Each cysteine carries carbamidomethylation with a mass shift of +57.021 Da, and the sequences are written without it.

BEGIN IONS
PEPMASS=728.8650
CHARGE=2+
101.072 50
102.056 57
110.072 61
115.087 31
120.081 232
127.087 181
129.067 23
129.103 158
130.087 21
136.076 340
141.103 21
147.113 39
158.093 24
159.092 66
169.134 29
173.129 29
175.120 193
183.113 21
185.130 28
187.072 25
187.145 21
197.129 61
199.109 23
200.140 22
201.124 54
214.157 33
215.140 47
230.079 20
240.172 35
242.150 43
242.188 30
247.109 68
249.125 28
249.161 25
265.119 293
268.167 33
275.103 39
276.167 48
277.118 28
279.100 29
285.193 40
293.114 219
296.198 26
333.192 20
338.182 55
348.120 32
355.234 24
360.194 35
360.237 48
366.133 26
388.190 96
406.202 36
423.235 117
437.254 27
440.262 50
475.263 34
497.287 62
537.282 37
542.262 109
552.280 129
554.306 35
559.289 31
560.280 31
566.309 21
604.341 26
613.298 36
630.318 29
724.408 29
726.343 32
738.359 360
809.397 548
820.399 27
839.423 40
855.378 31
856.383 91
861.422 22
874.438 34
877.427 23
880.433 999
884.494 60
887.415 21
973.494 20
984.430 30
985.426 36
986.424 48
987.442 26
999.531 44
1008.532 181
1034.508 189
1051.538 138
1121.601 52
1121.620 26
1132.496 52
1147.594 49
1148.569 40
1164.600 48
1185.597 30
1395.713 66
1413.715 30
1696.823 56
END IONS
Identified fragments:
* 175.12 = y1+ +R
* 276.17 = y2+ +T
* 423.24 = y3+ +F
* 552.28 = y4+ +E
* 738.36 = y5+ +W
* 809.40 = y6+ +A
* 880.43 = y7+ +A
* 1051.54 = y8+ +K(+43.01)
* 293.11 = b2+ +EY
* 406.20 = b3+ +L
* 360.19 = b6++ +K(+43.01)AA
* 1034.51 = b8+ +WE
* 158.09 = y1-NH3+
* 1147.59 = y9-NH3+
* 275.10 = b2-H2O+
* 388.19 = b3-H2O+
* 559.29 = b4-H2O+
* 560.28 = b4-NH3+
* 630.32 = b5-H2O+
* 102.06 = a1+
* 265.12 = a2+
* 249.13 = internal FT
* 277.12 = internal EF
* 285.19 = internal LK(+43.01)
* 120.08 = immonium F
* 136.08 = immonium Y
* 159.09 = immonium W
Sequence: EYLK(+43.01)AAWEFTR
Match probability: 0.90
Other candidates: none
Modified residues: carbamylation on K4
Formula: C68H97N17O19
Theoretical neutral mass: 1455.7147 Da
Matched intensity: 58%
Bonds covered: 9 of 10
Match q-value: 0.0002
Precursor neutral mass: 1455.715 Da
Stretches of unproven order: E1-Y2

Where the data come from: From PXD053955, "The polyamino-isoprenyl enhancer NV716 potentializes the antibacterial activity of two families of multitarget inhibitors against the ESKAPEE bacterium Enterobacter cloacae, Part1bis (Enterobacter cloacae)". The sample material stems from Enterobacter cloacae. Experimental condition: strain: ATCC 23355; material: cell lysate; extract: streptavidin enrichment of click-labelled proteins. Digestion: trypsin. The spectra were recorded on Q Exactive Plus. Fragment m/z values are singly charged equivalents where a charge could be assigned, and as recorded otherwise.